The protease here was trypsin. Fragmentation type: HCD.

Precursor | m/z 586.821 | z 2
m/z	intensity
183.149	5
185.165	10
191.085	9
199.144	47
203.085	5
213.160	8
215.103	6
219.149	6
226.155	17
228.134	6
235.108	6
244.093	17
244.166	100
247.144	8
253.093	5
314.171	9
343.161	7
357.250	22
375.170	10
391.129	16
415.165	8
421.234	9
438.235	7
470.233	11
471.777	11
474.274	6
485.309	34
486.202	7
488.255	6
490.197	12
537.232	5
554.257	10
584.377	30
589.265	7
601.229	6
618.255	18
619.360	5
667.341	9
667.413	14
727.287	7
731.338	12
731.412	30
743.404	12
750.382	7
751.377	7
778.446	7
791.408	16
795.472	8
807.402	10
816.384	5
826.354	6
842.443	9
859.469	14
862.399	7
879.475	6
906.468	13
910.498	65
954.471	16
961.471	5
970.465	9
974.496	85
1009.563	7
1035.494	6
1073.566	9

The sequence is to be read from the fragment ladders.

From precursor m/z 586.821 and charge 2+, the neutral mass comes to 1171.627 Da.

The y-ion series, read from the C-terminus, with a start of 19.018 (water plus a proton):
y2 244.166: +225.148 = maybe K + P; order not shown
y3 357.250: +113.084 = L/I
y ion 485.309: +128.059 = maybe Q, or A + G; order not shown
y ion 584.377: +99.068 = V
y ion 731.412: +147.035 = M(+15.99)
y ion 859.469: +128.057 = Q
y ion 974.496: +115.027 = D
y ion 1073.566: +99.070 = V
Whole peptide (MH+) minus the last y ion: 99.07 = V

b ladder from the N-terminus, baseline proton = 1.007:
b2 199.144: +198.137 = tentatively V + V
b3 314.171: +115.027 = D
b5 589.265: +275.094 = maybe M(+15.99) + Q; order not shown
b ion 816.384: +227.119 = maybe A + R, or L/I + N, or Q + V; order not shown
The gap from the last b ion to the whole peptide (MH+, less water) is 338.24, which corresponds to a gap of unknown composition

Combined: VVDQM(+15.99)V(128.059 Da)L(225.148 Da). These steps give only the mass of each gap. Mass does not tell L from I, so L stands for either.

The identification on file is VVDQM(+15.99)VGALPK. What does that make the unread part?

Gap 128.059 -> GA (128.059)
Gap 225.148 -> PK (225.148)
Total: 1171.627 Da calculated, 1171.627 Da from the precursor.

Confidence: 99%
Annotation: 244.17 is y2, 357.25 is y3, 485.31 is y5, 584.38 is y6, 731.41 is y7, 859.47 is y8, 974.50 is y9, 1073.57 is y10, 199.14 is b2, 314.17 is b3, 589.27 is b5, 816.38 is b8, 226.16 is y2-H2O, 667.41 is y7-CH4SO, 795.47 is y8-CH4SO, 842.44 is y8-NH3, 910.50 is y9-CH4SO, 1009.56 is y10-CH4SO, 215.10 is VD internal, 228.13 is VGA internal, 244.09 is DQ internal, 343.16 is VDQ internal, 375.17 is QM(+15.99)V internal, 391.13 is DQM(+15.99) internal, 490.20 is VDQM(+15.99) internal